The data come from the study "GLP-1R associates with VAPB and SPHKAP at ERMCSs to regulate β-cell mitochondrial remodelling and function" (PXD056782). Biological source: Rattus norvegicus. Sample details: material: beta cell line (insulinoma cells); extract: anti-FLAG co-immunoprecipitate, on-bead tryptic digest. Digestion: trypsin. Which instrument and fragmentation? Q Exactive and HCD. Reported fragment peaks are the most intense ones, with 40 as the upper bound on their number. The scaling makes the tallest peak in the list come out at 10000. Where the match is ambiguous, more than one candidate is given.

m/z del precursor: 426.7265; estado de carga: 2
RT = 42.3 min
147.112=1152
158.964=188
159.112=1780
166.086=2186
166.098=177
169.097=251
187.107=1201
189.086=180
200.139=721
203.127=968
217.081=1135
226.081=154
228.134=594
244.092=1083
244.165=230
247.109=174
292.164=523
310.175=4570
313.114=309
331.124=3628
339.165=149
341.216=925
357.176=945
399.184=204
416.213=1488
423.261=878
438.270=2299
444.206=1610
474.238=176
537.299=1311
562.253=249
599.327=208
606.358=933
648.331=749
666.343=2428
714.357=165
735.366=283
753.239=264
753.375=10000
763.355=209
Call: VSENIYK
Reliability: confident, 99%
PTMs: none
Formula: C38H61N9O13
Monoisotopic mass: 851.4389 Da
Precursor error: -0.5 ppm
Bond coverage: 6 of 6
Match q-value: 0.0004
Source protein: Leucine-rich PPR motif-containing protein, mitochondrial (Lrpprc, Q5SGE0)
Residues whose order the peaks leave open: none
What each peak is:
147.112=1152 <y1>
158.964=188 <unknown>
159.112=1780 <a2>
166.086=2186 <unknown>
166.098=177 <unknown>
169.097=251 <b2-H2O>
187.107=1201 <b2>
189.086=180 <internal-SE-CO>
200.139=721 <internal-NI-CO>
203.127=968 <unknown>
217.081=1135 <internal-SE>
226.081=154 <internal-EN-H2O>
228.134=594 <internal-NI>
244.092=1083 <internal-EN>
244.165=230 <unknown>
247.109=174 <unknown>
292.164=523 <y2-H2O>
310.175=4570 <y2>
313.114=309 <internal-SEN-H2O>
331.124=3628 <internal-SEN>
339.165=149 <internal-ENI-H2O>
341.216=925 <unknown>
357.176=945 <internal-ENI>
399.184=204 <unknown>
416.213=1488 <unknown>
423.261=878 <y3>
438.270=2299 <unknown>
444.206=1610 <internal-SENI>
474.238=176 <unknown>
537.299=1311 <y4>
562.253=249 <unknown>
599.327=208 <unknown>
606.358=933 <unknown>
648.331=749 <y5-H2O>
666.343=2428 <y5>
714.357=165 <unknown>
735.366=283 <y6-H2O>
753.239=264 <unknown>
753.375=10000 <y6>
763.355=209 <unknown>